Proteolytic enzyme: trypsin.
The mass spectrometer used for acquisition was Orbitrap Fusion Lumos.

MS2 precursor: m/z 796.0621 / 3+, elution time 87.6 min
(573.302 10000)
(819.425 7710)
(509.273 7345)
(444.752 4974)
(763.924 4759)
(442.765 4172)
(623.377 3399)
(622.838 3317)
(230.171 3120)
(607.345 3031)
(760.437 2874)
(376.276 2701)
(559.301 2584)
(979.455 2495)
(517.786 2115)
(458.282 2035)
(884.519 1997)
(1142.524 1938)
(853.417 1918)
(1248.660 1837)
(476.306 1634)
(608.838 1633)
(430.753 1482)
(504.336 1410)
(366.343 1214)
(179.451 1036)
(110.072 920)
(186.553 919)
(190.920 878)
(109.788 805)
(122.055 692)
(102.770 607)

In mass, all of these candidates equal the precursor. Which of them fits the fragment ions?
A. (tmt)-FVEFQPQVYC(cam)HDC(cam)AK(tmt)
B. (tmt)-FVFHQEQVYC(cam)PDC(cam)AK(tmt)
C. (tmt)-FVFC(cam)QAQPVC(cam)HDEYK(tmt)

B

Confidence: 0.99
Assignments: y1 376.276, y3 607.345, y5 819.425, y6 979.455, y7 1142.524, b2 476.306, b3 623.377, b4 760.437, b5++ 444.752, b6++ 509.273, b7++ 573.302, b8++ 622.838, Imm-H 110.072, cleaved tag 230.171